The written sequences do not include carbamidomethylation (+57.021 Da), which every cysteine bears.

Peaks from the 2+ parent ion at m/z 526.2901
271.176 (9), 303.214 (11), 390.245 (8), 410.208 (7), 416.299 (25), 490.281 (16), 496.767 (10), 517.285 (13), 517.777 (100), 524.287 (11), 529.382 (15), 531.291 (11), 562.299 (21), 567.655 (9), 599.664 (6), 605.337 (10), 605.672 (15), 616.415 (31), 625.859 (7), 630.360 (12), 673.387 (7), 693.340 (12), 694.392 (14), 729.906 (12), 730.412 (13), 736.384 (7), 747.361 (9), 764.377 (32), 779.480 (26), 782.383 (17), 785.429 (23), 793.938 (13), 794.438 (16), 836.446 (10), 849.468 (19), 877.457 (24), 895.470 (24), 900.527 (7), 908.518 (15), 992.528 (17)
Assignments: 490.281 -> y4; 782.383 -> y6 +YE; 895.470 -> y7 +L; 562.299 -> b4; 693.340 -> b5 +M; 764.377 -> b6 +A; 877.457 -> b7 +L; 271.176 -> y2-NH3; 736.384 -> a6; 849.468 -> a7; 517.285 -> precursor-H2O++; 517.777 -> precursor-NH3++
Proposed sequence: RLYEMALR, secure
Modified residues: none | Elemental formula: C46H78N14O12S | Calculated mass: 1050.5644 Da | Mass error: +1.2 ppm | Intensity explained: 44% | Bond coverage: 6 of 7 | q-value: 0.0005 | Protein match: FKBP-type peptidyl-prolyl isomerase, trigger factor family (MXAN_1178, Q1DD35) | Species: Myxococcus xanthus | Precursor neutral mass: 1050.566 Da | Order taken from the database: Y3-E4
Probably mixed in: GDINIQAHKDVEYSIIKR/4 at m/z 525.54, with 303.214 -> y2; 416.299 -> y3; 529.382 -> y4; 616.415 -> y5; 779.480 -> y6; 908.518 -> y7

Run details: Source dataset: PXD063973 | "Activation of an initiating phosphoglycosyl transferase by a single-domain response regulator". This sample is of Myxococcus xanthus DK 1622 origin. Sample details: strain: DK1622 background; material: cells. Protease: trypsin. Fragmentation: HCD; instrument: Orbitrap Exploris 480.